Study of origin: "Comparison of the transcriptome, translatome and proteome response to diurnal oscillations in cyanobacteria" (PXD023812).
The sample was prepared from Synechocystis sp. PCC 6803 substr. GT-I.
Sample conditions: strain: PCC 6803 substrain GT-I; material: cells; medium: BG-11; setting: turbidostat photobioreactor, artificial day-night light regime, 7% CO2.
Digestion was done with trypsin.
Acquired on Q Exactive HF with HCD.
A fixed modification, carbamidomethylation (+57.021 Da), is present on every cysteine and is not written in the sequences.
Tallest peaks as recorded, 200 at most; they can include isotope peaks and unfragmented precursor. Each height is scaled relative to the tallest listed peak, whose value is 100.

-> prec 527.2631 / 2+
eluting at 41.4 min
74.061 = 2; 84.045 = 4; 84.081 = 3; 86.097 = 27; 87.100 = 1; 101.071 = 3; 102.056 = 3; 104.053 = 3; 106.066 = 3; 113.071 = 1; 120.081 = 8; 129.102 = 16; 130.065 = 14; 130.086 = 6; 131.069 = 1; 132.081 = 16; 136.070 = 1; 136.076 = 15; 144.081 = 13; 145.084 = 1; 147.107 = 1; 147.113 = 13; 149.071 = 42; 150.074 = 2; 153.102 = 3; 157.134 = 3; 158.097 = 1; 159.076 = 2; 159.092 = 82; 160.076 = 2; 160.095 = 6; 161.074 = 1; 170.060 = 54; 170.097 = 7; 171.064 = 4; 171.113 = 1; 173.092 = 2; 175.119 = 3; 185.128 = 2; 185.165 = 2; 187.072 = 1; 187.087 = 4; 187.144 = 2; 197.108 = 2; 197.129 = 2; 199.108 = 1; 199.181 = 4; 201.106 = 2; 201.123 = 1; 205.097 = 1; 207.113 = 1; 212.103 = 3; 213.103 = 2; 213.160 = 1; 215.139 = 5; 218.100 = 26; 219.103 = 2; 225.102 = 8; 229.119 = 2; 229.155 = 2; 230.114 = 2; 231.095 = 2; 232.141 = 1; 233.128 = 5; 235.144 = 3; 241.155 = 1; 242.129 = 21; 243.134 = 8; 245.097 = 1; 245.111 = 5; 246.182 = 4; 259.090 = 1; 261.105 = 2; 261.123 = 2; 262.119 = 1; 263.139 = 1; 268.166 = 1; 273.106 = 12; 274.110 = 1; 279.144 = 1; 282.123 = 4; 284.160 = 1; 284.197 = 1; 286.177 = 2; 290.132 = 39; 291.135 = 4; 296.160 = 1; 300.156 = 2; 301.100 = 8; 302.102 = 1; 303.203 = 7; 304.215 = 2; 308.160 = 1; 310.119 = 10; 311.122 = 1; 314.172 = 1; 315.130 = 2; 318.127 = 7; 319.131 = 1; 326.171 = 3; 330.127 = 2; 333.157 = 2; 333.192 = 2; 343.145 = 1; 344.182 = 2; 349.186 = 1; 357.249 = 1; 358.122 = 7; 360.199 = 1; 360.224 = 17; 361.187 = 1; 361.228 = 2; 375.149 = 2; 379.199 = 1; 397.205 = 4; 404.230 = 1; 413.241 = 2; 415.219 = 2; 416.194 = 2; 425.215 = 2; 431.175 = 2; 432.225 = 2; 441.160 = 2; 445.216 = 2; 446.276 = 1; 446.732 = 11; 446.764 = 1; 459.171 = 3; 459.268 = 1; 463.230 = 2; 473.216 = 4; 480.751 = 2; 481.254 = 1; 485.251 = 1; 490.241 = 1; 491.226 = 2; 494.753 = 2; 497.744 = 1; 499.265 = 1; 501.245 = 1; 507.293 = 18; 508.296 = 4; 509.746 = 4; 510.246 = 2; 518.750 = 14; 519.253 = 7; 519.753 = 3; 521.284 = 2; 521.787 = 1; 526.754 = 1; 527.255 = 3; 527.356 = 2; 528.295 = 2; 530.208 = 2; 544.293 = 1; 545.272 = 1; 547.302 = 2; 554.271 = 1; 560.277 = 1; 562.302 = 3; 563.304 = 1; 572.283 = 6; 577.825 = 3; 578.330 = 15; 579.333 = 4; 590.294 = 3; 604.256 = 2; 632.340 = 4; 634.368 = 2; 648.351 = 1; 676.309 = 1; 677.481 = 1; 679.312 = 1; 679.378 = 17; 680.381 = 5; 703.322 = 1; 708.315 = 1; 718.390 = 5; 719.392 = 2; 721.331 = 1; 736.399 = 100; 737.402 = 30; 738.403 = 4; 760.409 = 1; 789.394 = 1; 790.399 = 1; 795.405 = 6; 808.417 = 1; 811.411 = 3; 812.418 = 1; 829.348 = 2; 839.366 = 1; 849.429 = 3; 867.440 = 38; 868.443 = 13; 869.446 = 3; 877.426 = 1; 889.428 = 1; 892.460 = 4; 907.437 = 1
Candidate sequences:
  WMGTAFGGVK: near certain
Chemical formula: C49H72N12O12S
Calculated monoisotopic mass: 1052.5113 Da
Precursor error: +0.3 ppm
Share of listed intensity explained: 50%
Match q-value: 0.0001
Precursor neutral mass: 1052.512 Da
Residues whose order the peaks leave open: none
Fragment ions: y8 (736.399), W immonium (159.092), a2 (290.132), y9 (867.440), y8 isotope (737.402), y5 (507.293), y4 (360.224), y7 (679.378), y1-H2O (129.102), y6 (578.330), precursor-NH3(2+) (518.750), y1 (147.113), y9 isotope (868.443), F immonium (120.081), b2 (318.127), y3 (303.203), precursor-NH3(2+) isotope (519.253), W immonium isotope (160.095), y1-NH3 (130.086), y8-H2O (718.390), y7 isotope (680.381), a2 isotope (291.135), y8 2nd isotope (738.403), y2 (246.182), y5 isotope (508.296), y6 isotope (579.333), K-NH3 immonium (84.081), M immonium (104.053), y9-H2O (849.429), internal GTA-H2O (212.103), precursor-NH3(2+) 2nd isotope (519.753), y9 2nd isotope (869.446), internal GT (159.076), y2-NH3 (229.155), b3 (375.149), T immonium (74.061), internal TA (173.092), y9-H2O(2+) (425.215), y8-H2O isotope (719.392), y4 isotope (361.228), internal AFGG (333.157), internal GTA (230.114), y3-NH3 (286.177), internal FGG (262.119), b2 isotope (319.131), internal FGGV (361.187), internal FG (205.097)